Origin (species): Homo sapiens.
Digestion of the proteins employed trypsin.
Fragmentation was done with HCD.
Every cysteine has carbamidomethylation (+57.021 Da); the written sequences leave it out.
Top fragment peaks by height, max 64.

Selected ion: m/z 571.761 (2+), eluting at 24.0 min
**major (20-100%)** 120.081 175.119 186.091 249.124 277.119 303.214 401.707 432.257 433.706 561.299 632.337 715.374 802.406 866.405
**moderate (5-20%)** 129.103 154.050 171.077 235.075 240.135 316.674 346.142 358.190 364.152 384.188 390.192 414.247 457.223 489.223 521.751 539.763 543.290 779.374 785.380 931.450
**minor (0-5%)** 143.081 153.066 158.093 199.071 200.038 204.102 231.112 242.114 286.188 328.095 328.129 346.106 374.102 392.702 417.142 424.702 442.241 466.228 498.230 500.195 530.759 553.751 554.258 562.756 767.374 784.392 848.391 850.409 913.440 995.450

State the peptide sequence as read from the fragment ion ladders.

Precursor record: m/z 571.761 | charge 2+ | neutral mass 1141.507 Da.

The y-ion series, read from the C-terminus, with a start of 19.018 (water plus a proton):
y1 175.119: +156.101 = R
y2 303.214: +128.095 = K
y3 432.257: +129.043 = E
y4 561.299: +129.042 = E
y5 632.337: +71.038 = A
y6 779.374: +147.037 = M(+15.99)
y7 866.405: +87.031 = S
y8 995.450: +129.045 = E
End of the y ladder to MH+: 147.06 = F

b ions, from the N-terminus, starting at a proton (1.007):
b2 277.119: +276.112 = a gap (could be E + F, in either order)
b3 364.152: +87.033 = S

Matched to FESM[Oxidation]AEEKR, 1141.507 Da calc.

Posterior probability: 99%
Ions assigned:
imm. F: 120.081
y(1)-17: 158.093
y(1): 175.119
internal SM[Oxidation]: 235.075
a(2): 249.124
b(2): 277.119
y(2)-17: 286.188
y(2): 303.214
y(5)^2+: 316.674
b(3)-18: 346.142
y(6)-64^2+: 358.190
b(3): 364.152
y(6)^2+: 390.192
y(7)-64^2+: 401.707
y(3)-18: 414.247
y(7)-18^2+: 424.702
y(3): 432.257
y(7)^2+: 433.706
y(8)-64^2+: 466.228
y(8)-18^2+: 489.223
y(8)^2+: 498.230
prec-64^2+: 539.763
y(4)-18: 543.290
y(4): 561.299
prec-18^2+: 562.756
y(5): 632.337
y(6)-64: 715.374
y(6): 779.374
y(7)-64: 802.406
y(7)-18: 848.391
y(7): 866.405
y(8)-64: 931.450
y(8): 995.450